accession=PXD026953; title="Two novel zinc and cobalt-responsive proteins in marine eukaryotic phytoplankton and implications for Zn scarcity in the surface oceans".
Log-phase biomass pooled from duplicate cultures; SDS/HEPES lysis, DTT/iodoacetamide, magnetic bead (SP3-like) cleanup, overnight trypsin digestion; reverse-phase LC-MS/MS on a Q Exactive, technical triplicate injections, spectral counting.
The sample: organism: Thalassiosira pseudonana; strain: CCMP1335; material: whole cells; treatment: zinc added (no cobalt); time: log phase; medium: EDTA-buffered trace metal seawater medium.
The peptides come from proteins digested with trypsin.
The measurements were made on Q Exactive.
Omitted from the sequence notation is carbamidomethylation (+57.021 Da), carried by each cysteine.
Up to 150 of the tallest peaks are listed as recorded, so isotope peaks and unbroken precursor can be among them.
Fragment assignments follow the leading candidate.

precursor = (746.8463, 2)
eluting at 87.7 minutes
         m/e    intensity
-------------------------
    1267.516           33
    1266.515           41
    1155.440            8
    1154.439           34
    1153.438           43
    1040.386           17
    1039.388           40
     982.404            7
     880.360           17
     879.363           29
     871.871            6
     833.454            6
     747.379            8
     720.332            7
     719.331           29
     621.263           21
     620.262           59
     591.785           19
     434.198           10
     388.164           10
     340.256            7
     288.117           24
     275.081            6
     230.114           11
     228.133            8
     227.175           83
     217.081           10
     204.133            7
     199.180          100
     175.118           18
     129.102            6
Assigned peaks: 175.118 -> y1 +R, 434.198 -> y4 +SGD, 620.262 -> y6 +GE, 719.331 -> y7 +V, 879.363 -> y8 +C, 1039.388 -> y9 +C, 1153.438 -> y10 +N, 1266.515 -> y11 +L, 227.175 -> b2 +LI, 340.256 -> b3 +L, 199.180 -> a2, 217.081 -> int(ES), 228.133 -> int(LN), 275.081 -> int(NC), 388.164 -> int(LNC), 621.263 -> y6 iso1, 720.332 -> y7 iso1, 880.360 -> y8 iso1, 1040.386 -> y9 iso1, 1154.439 -> y10 iso1, 1155.440 -> y10 iso2, 1267.516 -> y11 iso1
Candidates, best first:
#1 LILNCCVGESGDR | 99%
Mods: only the fixed ones | Intensity explained: 87% | Backbone bonds with an ion: 8 of 12 | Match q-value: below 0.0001 | Neutral mass: 1491.678 Da